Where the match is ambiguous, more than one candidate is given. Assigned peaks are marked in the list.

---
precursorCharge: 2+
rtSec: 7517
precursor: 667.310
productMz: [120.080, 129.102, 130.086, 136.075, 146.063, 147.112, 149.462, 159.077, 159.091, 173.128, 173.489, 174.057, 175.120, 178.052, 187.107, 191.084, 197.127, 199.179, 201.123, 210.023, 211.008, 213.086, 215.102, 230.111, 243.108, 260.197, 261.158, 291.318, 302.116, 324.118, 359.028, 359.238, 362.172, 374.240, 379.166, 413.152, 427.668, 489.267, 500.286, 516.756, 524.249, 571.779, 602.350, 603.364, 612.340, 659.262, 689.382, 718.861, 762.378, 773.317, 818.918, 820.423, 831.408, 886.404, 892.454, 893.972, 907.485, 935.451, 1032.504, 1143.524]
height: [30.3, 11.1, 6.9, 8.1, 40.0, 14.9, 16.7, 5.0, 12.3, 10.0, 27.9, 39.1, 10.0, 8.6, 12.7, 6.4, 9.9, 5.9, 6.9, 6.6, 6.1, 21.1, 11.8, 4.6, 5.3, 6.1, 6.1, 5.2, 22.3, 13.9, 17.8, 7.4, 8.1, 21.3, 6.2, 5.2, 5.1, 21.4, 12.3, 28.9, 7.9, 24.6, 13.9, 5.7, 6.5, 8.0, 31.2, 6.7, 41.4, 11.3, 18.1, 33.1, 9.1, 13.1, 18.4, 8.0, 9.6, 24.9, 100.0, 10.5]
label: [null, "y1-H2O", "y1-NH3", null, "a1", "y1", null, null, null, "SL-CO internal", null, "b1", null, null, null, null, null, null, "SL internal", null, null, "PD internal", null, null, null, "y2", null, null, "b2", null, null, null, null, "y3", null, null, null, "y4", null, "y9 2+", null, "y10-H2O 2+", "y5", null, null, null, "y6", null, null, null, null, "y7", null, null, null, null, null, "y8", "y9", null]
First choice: [Acetyl]-MQPDMSLDNIK (confidence 99%)
PTMs: acetylation on the N-terminus
Elemental formula: C55H92N14O20S2
Backbone bonds with an ion: 10 of 10
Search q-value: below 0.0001
From protein: Receptor-interacting serine/threonine-protein kinase 1 (Ripk1, Q60855)
Precursor neutral mass: 1332.605 Da

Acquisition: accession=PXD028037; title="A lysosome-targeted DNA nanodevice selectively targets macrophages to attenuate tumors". The biological material was derived from Mus musculus. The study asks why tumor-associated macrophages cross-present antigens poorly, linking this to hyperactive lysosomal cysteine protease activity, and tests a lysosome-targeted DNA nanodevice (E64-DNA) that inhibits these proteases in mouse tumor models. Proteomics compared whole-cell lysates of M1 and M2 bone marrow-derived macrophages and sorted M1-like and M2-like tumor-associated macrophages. The proteins had been digested by trypsin. Fragmentation by HCD; spectra measured on Orbitrap Fusion Lumos.